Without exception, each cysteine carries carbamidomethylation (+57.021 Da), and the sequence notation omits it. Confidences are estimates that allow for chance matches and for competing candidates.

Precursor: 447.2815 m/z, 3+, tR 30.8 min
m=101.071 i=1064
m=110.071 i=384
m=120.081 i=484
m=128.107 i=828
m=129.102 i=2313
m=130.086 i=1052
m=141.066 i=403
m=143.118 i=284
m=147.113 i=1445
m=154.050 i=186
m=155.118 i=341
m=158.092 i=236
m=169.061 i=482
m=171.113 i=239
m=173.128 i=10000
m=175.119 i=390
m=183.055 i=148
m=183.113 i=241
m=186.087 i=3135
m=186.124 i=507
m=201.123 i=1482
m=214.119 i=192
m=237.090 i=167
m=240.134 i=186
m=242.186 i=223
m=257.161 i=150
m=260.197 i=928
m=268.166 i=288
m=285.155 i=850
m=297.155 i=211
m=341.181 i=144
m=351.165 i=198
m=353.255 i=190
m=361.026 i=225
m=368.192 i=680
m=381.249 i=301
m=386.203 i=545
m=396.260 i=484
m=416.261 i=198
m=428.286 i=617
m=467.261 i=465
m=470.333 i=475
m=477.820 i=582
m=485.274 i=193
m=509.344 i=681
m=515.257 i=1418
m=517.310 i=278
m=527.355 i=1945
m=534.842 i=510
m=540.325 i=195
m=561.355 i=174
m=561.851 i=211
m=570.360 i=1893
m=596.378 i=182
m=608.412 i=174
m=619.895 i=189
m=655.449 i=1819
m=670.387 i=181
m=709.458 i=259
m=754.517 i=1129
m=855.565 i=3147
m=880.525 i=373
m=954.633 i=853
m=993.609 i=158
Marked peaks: y1 +K at 147.113 | y2 +L at 260.197 | y4 +PI at 470.333 | y5 +G at 527.355 | y6 +K at 655.449 | y7 +V at 754.517 | y8 +T at 855.565 | y8(2+) at 428.286 | y9 +V at 954.633 | y9(2+) at 477.820 | y10(2+) +N at 534.842 | y11(2+) +A at 570.360 | y12(2+) +V at 619.895 | b2 +TV at 201.123 | b4 +AN at 386.203 | b5 +V at 485.274 | y1-18 at 129.102 | y1-17 at 130.086 | y2-18 at 242.186 | y11-18(2+) at 561.355 | y11-17(2+) at 561.851 | b2-18 at 183.113 | b4-18 at 368.192 | b5-18 at 467.261 | a2 at 173.128 | int VA-28 at 143.118 | int AN-28 at 158.092 | int VA at 171.113 | int AN at 186.087 | int KG at 186.124 | int NV at 214.119 | int GPI at 268.166 | int VAN at 285.155 | int GPIL at 381.249 | int KGPI at 396.260
Interpretation: TVANVTVKGPILK [high]
PTMs: none
Chemical formula: C61H110N16O17
Monoisotopic mass: 1338.8235 Da
Mass error: -0.6 ppm
Explained intensity: 79%
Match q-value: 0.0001
Protein: Obscurin-like protein 1 (OBSL1, O75147)
Position in protein: 420-432
Organism: Homo sapiens

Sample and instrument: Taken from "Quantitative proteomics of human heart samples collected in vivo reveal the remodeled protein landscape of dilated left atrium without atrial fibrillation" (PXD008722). Sample organism: Homo sapiens. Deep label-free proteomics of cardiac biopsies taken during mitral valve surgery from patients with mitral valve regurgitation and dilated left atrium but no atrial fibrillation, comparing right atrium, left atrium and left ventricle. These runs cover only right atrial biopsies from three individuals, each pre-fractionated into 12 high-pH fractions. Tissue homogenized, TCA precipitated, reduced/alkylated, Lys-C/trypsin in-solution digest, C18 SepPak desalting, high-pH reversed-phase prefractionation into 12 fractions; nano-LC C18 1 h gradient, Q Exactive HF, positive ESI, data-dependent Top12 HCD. Recorded for this sample: material: right atrium biopsy; clinical group: mitral valve regurgitation; fraction: 2. Proteins were proteolysed with trypsin. Fragmented using HCD.